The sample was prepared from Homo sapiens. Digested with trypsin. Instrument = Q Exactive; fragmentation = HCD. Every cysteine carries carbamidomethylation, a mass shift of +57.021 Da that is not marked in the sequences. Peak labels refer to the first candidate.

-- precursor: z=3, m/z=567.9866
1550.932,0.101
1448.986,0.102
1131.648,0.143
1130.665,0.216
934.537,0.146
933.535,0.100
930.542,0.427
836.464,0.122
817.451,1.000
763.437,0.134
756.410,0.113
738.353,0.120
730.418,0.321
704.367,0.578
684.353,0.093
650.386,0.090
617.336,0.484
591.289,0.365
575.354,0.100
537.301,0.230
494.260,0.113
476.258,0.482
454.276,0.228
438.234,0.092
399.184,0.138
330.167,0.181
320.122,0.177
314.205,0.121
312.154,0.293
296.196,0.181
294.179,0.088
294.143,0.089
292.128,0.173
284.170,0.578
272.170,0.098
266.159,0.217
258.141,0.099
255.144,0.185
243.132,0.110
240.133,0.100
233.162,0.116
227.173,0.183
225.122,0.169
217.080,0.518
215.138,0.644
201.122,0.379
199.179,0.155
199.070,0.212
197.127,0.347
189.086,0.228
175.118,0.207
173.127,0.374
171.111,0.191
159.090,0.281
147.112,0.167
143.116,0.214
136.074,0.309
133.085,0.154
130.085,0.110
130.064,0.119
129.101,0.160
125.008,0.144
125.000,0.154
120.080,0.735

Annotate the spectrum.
[(147.112, "y1 +K"), (284.170, "y2 +H"), (454.276, "y4 +GI"), (617.336, "y5 +Y"), (730.418, "y6 +L"), (817.451, "y7 +S"), (930.542, "y8 +L"), (1130.665, "y10 +SL"), (243.132, "b2 +EL"), (330.167, "b3 +S"), (129.101, "y1-18"), (130.085, "y1-17"), (266.159, "y2-18"), (225.122, "b2-18"), (312.154, "b3-18"), (215.138, "a2"), (296.196, "internal LSL-18"), (314.205, "internal LSL"), (136.074, "Imm-Y")]

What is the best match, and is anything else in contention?
ELSELSLLSLYGIHK (prob. 99%)

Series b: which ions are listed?
b2 and b3.